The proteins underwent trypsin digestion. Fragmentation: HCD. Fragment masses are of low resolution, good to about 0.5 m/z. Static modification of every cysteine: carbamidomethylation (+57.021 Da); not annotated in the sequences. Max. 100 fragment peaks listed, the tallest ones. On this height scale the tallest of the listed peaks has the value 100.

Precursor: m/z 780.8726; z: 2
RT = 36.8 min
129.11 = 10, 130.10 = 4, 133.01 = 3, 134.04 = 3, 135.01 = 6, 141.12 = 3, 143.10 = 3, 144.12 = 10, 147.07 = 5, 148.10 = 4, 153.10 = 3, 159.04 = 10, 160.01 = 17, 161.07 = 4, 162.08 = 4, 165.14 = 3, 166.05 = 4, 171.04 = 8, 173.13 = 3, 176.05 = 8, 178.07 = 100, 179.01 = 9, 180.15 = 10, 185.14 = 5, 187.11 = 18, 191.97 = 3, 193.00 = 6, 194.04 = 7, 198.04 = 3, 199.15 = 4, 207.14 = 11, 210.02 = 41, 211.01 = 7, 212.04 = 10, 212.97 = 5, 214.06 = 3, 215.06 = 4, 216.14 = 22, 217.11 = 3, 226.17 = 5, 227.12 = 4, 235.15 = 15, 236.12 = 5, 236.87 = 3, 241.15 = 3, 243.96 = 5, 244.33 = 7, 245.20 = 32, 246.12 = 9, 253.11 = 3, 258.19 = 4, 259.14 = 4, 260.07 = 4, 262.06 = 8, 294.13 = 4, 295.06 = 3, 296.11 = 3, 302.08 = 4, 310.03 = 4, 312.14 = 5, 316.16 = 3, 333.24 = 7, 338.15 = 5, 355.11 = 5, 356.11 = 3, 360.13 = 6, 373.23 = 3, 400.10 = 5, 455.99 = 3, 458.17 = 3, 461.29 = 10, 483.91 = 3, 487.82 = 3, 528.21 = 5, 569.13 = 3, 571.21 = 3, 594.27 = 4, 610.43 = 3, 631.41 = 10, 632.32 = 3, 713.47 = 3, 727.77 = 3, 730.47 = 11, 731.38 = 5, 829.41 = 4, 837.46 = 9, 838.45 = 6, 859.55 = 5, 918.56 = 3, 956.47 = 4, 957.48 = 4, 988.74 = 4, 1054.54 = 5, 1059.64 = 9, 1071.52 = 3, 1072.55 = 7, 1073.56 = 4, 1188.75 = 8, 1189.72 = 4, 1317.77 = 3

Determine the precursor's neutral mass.
In daltons, 1559.731, from (m/z − 1.00728) × 2.

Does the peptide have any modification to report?
Negative.

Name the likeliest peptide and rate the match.
#1 DAGEEAEEVGLKGEK (prob. 0.99)

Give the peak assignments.
147.07 is y1, 333.24 is y3, 461.29 is y4, 631.41 is y6, 730.47 is y7, 859.55 is y8, 1059.64 is y10, 1188.75 is y11, 1317.77 is y12, 187.11 is b2, 373.23 is b4, 129.11 is y1-H2O, 258.19 is y2-H2O, 316.16 is y3-NH3, 713.47 is y7-NH3, 226.17 is b3-H2O, 355.11 is b4-H2O, 159.04 is a2, 216.14 is a3, 1072.55 is a11, 632.32 is y6 iso1, 731.38 is y7 iso1, 1189.72 is y11 iso1

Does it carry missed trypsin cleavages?
1 skipped, after K12.

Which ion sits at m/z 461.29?
Identity of m/z 461.29: y4 - the last 4 residues (KGEK), charge 1+.

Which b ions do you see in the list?
b2 and b4.